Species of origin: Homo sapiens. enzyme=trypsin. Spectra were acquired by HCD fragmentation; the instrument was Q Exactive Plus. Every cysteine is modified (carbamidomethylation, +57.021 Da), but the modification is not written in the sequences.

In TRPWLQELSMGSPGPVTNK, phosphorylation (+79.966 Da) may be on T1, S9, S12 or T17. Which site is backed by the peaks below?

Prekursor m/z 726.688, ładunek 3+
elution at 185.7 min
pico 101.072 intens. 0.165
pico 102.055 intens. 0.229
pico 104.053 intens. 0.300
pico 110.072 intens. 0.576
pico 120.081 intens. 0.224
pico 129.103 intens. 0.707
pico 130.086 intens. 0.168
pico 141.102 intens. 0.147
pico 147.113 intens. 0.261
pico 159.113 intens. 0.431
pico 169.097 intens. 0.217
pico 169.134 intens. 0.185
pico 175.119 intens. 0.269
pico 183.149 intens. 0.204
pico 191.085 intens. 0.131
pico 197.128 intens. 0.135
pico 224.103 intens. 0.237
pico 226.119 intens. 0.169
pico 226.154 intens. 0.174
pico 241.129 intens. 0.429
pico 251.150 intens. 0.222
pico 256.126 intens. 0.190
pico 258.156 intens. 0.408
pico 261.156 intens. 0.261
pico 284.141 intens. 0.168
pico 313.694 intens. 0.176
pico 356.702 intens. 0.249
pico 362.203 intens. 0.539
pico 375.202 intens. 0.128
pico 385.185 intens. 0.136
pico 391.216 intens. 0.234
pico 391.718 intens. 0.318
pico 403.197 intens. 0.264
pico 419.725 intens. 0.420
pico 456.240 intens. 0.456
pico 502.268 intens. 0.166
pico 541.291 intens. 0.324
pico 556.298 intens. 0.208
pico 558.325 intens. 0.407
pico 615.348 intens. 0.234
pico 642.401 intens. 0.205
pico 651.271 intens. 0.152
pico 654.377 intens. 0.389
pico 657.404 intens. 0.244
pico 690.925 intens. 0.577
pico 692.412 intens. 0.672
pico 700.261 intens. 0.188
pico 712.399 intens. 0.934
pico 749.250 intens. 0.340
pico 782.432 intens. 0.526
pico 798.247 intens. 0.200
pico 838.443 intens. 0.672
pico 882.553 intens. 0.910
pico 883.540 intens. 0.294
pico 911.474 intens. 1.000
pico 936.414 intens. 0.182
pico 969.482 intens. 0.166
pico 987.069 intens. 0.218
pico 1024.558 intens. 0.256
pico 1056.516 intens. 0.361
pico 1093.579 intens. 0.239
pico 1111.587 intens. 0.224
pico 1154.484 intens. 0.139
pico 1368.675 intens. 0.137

Fits S12, not S9: b9^2+ at 556.298, y9 at 936.414 and b9 at 1111.587. Putting the modification on S12 matches y3 at 362.203, y5 at 558.325 and y7 at 712.399; putting it on T17 does not. b7^2+ at 456.240, b6 at 782.432 and b7 at 911.474 can be explained by S12 but not by T1. It sits on S12: TRPWLQELSMGS(+79.97)PGPVTNK.

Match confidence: 99%
Fragment matches: 101.07 is immonium Q | 102.06 is immonium E | 104.05 is immonium M | 129.10 is y1-H2O | 130.09 is y1-NH3 | 147.11 is y1 | 169.13 is internal PV-CO | 197.13 is internal PV | 241.13 is b2-NH3 | 258.16 is b2 | 261.16 is y2 | 284.14 is internal PW | 356.70 is y7^2+ | 362.20 is y3 | 391.22 is y8-H3PO4^2+ | 391.72 is b6^2+ | 419.73 is y9-H3PO4^2+ | 456.24 is b7^2+ | 541.29 is b4 | 556.30 is b9^2+ | 558.33 is y5 | 615.35 is y6 | 654.38 is b5 | 712.40 is y7 | 782.43 is b6 | 838.44 is y9-H3PO4 | 911.47 is b7 | 936.41 is y9 | 969.48 is y10-H3PO4 | 1024.56 is b8 | 1056.52 is y11-H3PO4 | 1093.58 is b9-H2O | 1111.59 is b9 | 1154.48 is y11 | 1368.68 is b12-H3PO4